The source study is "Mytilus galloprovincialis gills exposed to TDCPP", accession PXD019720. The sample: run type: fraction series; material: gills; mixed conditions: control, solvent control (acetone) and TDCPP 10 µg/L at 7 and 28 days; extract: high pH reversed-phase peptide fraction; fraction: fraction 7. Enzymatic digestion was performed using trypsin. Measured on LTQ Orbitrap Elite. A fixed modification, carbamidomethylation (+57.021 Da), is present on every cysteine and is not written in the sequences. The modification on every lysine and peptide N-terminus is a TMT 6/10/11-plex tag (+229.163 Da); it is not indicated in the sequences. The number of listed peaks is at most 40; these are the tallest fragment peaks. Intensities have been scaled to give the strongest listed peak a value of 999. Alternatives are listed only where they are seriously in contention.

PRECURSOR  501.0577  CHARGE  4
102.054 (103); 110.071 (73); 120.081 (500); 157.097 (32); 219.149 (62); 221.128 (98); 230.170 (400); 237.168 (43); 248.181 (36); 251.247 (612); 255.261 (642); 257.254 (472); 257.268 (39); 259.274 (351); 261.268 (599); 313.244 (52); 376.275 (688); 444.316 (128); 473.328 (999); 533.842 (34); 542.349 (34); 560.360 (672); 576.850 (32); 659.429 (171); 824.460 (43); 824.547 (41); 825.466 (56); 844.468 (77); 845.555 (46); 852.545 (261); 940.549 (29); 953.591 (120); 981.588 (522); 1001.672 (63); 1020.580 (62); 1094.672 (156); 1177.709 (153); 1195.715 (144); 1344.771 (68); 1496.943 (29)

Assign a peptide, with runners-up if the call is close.
AKGHEITFVSPK
Estimated probability: 0.99

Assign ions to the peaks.
376.275 (y1), 473.328 (y2), 237.168 (y2++), 560.360 (y3), 659.429 (y4), 852.545 (b4), 981.588 (b5), 1094.672 (b6), 1195.715 (b7), 542.349 (y3-H2O), 1177.709 (b7-H2O), 824.547 (a4), 953.591 (a5), 102.054 (Imm-E), 110.071 (Imm-H), 120.081 (Imm-F), 230.170 (cleaved tag)